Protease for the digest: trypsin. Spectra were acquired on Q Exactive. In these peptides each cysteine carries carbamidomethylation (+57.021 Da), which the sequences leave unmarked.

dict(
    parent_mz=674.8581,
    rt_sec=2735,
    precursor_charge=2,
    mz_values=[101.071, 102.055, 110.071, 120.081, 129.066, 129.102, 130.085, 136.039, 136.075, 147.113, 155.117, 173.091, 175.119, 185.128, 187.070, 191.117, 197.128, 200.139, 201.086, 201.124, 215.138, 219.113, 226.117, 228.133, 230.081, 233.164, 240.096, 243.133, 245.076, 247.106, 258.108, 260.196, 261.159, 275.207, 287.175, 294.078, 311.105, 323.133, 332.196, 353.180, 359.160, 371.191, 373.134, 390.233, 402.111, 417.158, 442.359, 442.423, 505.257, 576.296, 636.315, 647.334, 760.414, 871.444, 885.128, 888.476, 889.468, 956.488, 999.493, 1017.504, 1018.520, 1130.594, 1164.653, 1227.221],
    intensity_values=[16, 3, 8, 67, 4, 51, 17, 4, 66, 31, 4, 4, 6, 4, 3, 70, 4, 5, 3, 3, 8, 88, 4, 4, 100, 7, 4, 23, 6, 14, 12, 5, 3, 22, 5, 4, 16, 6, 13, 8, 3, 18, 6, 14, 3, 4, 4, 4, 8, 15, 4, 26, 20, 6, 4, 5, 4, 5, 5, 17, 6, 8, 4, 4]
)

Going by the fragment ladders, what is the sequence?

Precursor m/z 674.8581 at 2+ works out to 1347.702 Da neutral mass.

y ladder (C-terminus first), start = water + proton (19.018):
y1 147.113: +128.095 = K
y2 275.207: +128.094 = K
y3 390.233: +115.026 = D
y4 505.257: +115.024 = D
y5 576.296: +71.039 = A
y6 647.334: +71.038 = A
y7 760.414: +113.080 = L/I
y8 888.476: +128.062 = Q
y9 1017.504: +129.028 = E
y10 1130.594: +113.090 = L/I
What remains between the final y ion and the whole peptide (MH+)? 218.11 = possibly A + F (order not shown)

b series, reading in from the N-terminus, initial value a proton (1.007):
b2 219.113: +218.106 = possibly A + F (order not shown)
b3 332.196: +113.083 = L/I

These singly charged ions give only part of the sequence: [gap 218.106]LEQLAADDKK. Read L as L or I.

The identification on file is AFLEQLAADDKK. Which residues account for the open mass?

AF accounts for the 218.106 gap (calc. 218.106).
Total: 1347.703 Da calculated, 1347.702 Da from the precursor.

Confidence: very strong
Fragment annotation: 101.071 -> immonium Q | 102.055 -> immonium E | 120.081 -> immonium F | 129.102 -> y1-H2O | 130.085 -> y1-NH3 | 147.113 -> y1 | 185.128 -> int LA | 187.070 -> int AD | 191.117 -> a2 | 215.138 -> int LE-CO | 219.113 -> b2 | 233.164 -> int FL-CO | 240.096 -> int EQ-H2O | 243.133 -> int LE | 258.108 -> int EQ | 261.159 -> int FL | 275.207 -> y2 | 332.196 -> b3 | 353.180 -> int LEQ-H2O | 371.191 -> int LEQ | 373.134 -> int AADD | 390.233 -> y3 | 505.257 -> y4 | 576.296 -> y5 | 647.334 -> y6 | 760.414 -> y7 | 871.444 -> y8-NH3 | 888.476 -> y8 | 999.493 -> y9-H2O | 1017.504 -> y9 | 1130.594 -> y10